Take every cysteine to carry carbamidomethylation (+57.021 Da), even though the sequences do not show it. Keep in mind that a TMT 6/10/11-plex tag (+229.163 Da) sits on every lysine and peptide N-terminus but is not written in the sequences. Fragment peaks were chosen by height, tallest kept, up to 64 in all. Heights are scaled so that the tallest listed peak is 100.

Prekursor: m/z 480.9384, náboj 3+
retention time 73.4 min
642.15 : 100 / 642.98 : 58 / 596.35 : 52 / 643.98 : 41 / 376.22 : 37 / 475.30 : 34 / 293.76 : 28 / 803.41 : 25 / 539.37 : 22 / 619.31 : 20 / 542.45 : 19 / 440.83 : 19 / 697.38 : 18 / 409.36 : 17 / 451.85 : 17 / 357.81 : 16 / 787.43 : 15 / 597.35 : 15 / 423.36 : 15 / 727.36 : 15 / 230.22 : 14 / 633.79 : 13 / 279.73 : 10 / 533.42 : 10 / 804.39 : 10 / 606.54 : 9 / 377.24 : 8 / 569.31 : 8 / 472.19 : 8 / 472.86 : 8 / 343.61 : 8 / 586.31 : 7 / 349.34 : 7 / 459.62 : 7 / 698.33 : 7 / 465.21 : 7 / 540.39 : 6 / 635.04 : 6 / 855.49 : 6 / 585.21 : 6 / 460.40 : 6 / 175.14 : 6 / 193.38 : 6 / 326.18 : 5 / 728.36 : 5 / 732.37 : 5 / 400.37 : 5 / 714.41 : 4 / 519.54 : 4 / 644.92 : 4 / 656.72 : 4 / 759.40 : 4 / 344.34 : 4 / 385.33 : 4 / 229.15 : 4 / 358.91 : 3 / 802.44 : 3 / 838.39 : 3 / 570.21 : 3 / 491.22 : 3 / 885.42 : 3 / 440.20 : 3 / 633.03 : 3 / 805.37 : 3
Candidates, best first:
#1 RAEQMGYK: near certain, 99%
Modifications: only the fixed ones | Formula: C57[13C]8H107N15[15N]2O17S | Precursor error: -1.9 ppm | Bond coverage: 5 of 7 | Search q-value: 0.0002 | Source protein: 2-Hydroxyacid oxidase 1 (Hao1, B0BNF9) | Position in protein: 146-153 | Observed mass: 1439.793 Da | Residues the ladder does not order: R1-E3
Assigned peaks: 293.76 b3^2; 357.81 b4^2; 376.22 y1; 377.24 y1 isotope; 423.36 b5^2; 451.85 b6^2; 475.30 p-H2O^3; 533.42 b7^2; 539.37 y2; 540.39 y2 isotope; 569.31 b3-NH3; 570.21 b3-NH3 isotope; 586.31 b3; 596.35 y3; 597.35 y3 isotope; 714.41 b4; 727.36 y4; 728.36 y4 isotope; 855.49 y5

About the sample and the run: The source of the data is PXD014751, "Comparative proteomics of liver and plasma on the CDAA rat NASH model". The specimen is from Rattus norvegicus. Conditions of this sample: strain: Han Wistar (RjHan:WI); time: 12 weeks on diet; diet: CDAA and CSAA animals mixed in one TMT plex. Proteins were digested with trypsin. Peptides were fragmented with CID and the spectra were recorded on Orbitrap Fusion Lumos. The fragment scans are low resolution (about ±0.5 m/z).